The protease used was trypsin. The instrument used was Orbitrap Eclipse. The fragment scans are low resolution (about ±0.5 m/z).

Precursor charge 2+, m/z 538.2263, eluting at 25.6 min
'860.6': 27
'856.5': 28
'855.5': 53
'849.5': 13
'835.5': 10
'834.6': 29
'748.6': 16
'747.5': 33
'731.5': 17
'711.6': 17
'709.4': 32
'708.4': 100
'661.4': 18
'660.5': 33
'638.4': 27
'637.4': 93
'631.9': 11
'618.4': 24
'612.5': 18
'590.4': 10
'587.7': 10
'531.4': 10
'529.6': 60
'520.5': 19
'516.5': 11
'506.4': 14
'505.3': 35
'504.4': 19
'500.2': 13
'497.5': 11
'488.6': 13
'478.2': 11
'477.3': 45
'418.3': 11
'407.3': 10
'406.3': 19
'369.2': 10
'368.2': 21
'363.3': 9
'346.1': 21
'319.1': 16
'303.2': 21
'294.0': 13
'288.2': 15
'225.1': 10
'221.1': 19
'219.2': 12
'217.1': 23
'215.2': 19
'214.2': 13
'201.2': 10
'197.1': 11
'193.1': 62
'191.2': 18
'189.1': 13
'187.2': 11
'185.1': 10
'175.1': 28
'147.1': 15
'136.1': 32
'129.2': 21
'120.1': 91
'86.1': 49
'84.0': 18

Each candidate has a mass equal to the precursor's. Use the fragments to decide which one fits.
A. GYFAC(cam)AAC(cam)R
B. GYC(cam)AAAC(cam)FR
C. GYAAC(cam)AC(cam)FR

Answer A: GYFAC(cam)AAC(cam)R.

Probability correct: 99%
Interpreted peaks: 708.4 y6 | 637.4 y5 | 120.1 Imm-F | 193.1 a2 | 529.6 p-H2O++ | 855.5 y7 | 477.3 y4 | 136.1 Imm-Y | 709.4 y6 M+1 | 856.5 y7 M+1 | 175.1 y1 | 638.4 y5 M+1 | 368.2 b3 | 221.1 b2 | 406.3 y3 | 478.2 y4 M+1